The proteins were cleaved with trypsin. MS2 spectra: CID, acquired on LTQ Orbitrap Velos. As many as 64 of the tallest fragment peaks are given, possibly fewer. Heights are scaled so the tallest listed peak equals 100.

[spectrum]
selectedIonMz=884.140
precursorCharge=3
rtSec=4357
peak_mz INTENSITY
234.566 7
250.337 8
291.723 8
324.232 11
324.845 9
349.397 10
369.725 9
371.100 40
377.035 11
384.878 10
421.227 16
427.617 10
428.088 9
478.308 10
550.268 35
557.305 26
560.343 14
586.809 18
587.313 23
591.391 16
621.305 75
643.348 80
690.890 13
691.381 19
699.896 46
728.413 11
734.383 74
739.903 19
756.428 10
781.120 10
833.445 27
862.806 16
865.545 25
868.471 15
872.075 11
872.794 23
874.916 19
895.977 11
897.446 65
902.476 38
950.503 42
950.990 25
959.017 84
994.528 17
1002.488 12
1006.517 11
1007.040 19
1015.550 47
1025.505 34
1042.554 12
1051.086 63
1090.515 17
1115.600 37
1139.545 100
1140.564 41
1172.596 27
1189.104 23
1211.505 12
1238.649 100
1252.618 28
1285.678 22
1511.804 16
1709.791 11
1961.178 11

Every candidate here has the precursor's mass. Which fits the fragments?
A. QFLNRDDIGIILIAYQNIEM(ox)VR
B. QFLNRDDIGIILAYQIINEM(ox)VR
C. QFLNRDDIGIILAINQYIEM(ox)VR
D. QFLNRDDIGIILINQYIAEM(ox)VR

The answer is QFLNRDDIGIILINQYIAEM(ox)VR, option D.

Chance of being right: 99%
Ion assignments:
421.227: y3
550.268: y4
557.305: y5-CH4SO
586.809: b10 2+
587.313: b10 2+ 13C
621.305: y5
643.348: b11 2+
690.890: b12-H2O 2+
691.381: b12-NH3 2+
699.896: b12 2+
734.383: y6
739.903: y12 2+
756.428: b13 2+
833.445: y7-CH4SO
862.806: parent-CH4SO 3+
868.471: b15-H2O 2+
897.446: y7
950.503: b16-NH3 2+
959.017: b16 2+
1002.488: b8
1007.040: b17-NH3 2+
1015.550: b17 2+
1025.505: y8
1042.554: b18-NH3 2+
1051.086: b18 2+
1115.600: b19 2+
1139.545: y9
1172.596: b10
1189.104: b20 2+
1238.649: b21 2+
1252.618: y10
1285.678: b11